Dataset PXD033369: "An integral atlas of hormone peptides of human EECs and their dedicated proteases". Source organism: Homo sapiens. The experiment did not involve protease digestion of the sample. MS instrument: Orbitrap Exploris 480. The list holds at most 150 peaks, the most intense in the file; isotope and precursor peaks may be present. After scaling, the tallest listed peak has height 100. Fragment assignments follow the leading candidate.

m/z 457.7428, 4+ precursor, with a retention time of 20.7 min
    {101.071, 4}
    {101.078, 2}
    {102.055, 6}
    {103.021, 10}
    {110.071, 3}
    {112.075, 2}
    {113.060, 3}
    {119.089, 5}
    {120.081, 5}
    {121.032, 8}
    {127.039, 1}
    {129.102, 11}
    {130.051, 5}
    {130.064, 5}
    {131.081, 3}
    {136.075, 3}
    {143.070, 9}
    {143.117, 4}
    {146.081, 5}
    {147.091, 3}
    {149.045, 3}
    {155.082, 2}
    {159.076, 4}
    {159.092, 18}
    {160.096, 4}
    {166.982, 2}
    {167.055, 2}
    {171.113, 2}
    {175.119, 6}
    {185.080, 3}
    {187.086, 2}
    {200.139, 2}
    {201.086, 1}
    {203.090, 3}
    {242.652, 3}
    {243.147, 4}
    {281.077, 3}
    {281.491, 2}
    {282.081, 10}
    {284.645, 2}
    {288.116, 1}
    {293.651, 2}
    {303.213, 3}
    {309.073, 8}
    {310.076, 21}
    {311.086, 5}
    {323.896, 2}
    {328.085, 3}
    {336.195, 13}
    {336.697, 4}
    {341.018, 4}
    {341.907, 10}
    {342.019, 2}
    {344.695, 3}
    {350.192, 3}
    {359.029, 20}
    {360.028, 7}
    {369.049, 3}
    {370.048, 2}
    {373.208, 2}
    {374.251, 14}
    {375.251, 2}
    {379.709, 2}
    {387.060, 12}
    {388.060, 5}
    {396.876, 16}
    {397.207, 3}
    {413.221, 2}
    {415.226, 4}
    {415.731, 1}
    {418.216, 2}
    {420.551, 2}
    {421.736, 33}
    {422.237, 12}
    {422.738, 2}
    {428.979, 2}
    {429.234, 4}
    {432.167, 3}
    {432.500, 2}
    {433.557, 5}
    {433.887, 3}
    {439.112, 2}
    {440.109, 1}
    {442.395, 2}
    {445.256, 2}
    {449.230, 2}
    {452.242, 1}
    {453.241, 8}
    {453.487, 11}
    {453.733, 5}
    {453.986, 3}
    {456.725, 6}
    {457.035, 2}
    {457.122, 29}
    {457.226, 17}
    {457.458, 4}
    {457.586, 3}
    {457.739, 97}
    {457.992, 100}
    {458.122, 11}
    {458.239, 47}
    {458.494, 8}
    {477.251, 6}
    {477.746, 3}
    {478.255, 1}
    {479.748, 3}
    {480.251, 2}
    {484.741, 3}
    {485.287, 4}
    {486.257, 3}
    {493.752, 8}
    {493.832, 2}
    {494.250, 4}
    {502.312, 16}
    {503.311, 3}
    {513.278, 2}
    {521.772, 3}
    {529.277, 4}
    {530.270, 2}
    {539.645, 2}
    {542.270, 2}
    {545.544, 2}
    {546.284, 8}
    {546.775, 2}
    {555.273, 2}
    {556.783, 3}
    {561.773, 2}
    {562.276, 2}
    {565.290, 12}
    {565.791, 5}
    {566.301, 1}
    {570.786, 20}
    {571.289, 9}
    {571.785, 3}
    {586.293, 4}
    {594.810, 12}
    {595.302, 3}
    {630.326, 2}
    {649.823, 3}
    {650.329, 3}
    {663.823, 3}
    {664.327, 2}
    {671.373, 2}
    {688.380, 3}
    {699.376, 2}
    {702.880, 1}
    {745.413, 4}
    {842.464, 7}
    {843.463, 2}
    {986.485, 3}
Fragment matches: 457.992 = precursor 4+ iso1, 457.739 = precursor 4+, 458.239 = precursor 4+ iso2, 421.736 = y(7) 2+, 570.786 = b(11) 2+, 159.092 = immonium W, 502.312 = y(4), 374.251 = y(3), 422.237 = y(7) 2+ iso1, 565.290 = y(10) 2+, 453.487 = precursor-NH3 4+, 571.289 = b(11) 2+ iso1, 493.752 = b(9) 2+, 453.241 = precursor-H2O 4+, 458.494 = precursor 4+ iso3, 842.464 = y(7), 175.119 = y(1), 477.251 = y(8)-H2O 2+, 102.055 = immonium E, 565.791 = y(10) 2+ iso1, 453.733 = precursor-NH3 4+ iso1, 429.234 = b(8) 2+, 529.277 = b(4), 160.096 = immonium W iso1, 494.250 = b(9) 2+ iso1, 485.287 = y(4)-NH3, 101.071 = immonium Q, 243.147 = y(4)-NH3 2+, 159.076 = internal SA, 745.413 = y(6), 586.293 = b(5), 143.117 = internal GL-CO, 688.380 = y(5), 521.772 = y(9) 2+, 663.823 = b(12) 2+, 556.783 = y(10)-NH3 2+, 350.192 = b(6) 2+, 503.311 = y(4) iso1, 986.485 = b(9), 131.081 = internal SA-CO, 303.213 = y(2), 344.695 = y(5) 2+, 453.986 = precursor-NH3 4+ iso2, 486.257 = y(8) 2+, 484.741 = b(9)-H2O 2+, 477.746 = y(8)-NH3 2+, 664.327 = b(12) 2+ iso1, 375.251 = y(3) iso1, 699.376 = b(6), 843.463 = y(7) iso1, 422.738 = y(7) 2+ iso2, 671.373 = y(5)-NH3, 281.491 = y(7) 3+, 562.276 = b(11)-NH3 2+, 155.082 = internal PG, 284.645 = b(5)-H2O 2+, 542.270 = b(10) 2+, 561.773 = b(11)-H2O 2+, 413.221 = y(7)-NH3 2+, 373.208 = y(6) 2+, 171.113 = internal GL, 293.651 = b(5) 2+, 200.139 = internal AK, 201.086 = internal AE
Sequences that fit:
1) DREKGLSAEPGWQAKR: 0.99
Modified residues: none | Share of listed intensity explained: 58% | Taxon: Homo sapiens | Neutral mass: 1826.942 Da